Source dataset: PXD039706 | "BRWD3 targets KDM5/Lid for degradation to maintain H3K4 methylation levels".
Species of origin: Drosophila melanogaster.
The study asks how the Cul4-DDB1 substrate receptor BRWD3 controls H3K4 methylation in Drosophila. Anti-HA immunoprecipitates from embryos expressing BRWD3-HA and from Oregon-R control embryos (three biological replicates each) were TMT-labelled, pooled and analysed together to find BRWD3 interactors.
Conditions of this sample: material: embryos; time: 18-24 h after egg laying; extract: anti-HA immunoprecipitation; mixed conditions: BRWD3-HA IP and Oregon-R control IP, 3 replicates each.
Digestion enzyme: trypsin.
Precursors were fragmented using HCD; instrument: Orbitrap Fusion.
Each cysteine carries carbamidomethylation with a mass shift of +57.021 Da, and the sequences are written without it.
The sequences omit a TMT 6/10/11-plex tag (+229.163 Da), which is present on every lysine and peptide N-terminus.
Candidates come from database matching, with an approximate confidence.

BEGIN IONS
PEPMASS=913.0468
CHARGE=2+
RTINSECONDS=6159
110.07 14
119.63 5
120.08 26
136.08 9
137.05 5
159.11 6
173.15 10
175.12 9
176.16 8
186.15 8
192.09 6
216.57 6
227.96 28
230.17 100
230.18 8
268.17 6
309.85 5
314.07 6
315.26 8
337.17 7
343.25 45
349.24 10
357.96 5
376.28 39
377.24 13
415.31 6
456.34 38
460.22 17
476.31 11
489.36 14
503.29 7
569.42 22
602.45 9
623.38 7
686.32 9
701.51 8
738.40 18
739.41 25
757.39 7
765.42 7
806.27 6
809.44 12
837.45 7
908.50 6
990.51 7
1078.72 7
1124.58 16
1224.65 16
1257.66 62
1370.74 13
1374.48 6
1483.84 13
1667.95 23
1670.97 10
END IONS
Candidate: FVFDAVTDVIIK
Match probability: 0.99
Runners-up: none
Mods: only the fixed ones; Calculated mass: 1824.0803 Da; Share of listed intensity explained: 36%; Bonds covered: 10 of 11; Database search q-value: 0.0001
Ions assigned:
ion	m/z
y1	376.28
y2	489.36
y3	602.45
y4	701.51
b1	377.24
b2	476.31
b3	623.38
b4	738.40
b5	809.44
b6	908.50
b8	1124.58
a1	349.24
imm(F)	120.08
whole tag	230.17